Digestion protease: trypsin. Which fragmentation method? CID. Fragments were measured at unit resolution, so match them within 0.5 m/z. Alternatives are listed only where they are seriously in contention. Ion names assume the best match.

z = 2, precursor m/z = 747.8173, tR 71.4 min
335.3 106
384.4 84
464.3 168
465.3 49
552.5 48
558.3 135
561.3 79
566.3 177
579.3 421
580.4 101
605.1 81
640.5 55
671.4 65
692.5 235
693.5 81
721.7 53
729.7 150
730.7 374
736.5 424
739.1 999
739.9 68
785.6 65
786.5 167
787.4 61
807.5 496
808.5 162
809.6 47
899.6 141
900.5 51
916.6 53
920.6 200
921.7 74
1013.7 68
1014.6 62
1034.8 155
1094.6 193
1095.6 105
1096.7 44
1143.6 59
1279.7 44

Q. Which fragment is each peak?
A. [(335.3, "y2 +C[Carbamidomethyl]R"), (464.3, "y3 +E"), (579.3, "y4 +D"), (692.5, "y5 +I"), (807.5, "y6 +D"), (920.6, "y7 +L"), (1094.6, "y8 +C[Propionamide]"), (1279.7, "y10 +GQ"), (640.5, "y10++"), (916.6, "b8"), (561.3, "y4-H2O"), (384.4, "b4-NH3"), (558.3, "b5-NH3"), (671.4, "b6-NH3"), (785.6, "b7-H2O"), (786.5, "b7-NH3"), (899.6, "b8-NH3"), (1013.7, "b9-H2O"), (1143.6, "b10-NH3"), (739.1, "precursor-H2O++"), (465.3, "y3 13C"), (580.4, "y4 13C"), (693.5, "y5 13C"), (787.4, "b7-NH3 13C"), (808.5, "y6 13C"), (900.5, "b8-NH3 13C"), (921.7, "y7 13C"), (1095.6, "y8 13C")]

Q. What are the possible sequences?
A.
1) QSGQC[Propionamide]LDIDEC[Carbamidomethyl]R (highly likely, 90%)

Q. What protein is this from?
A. Fibulin-5 (FBLN5, Q9UBX5), residues 36 to 47.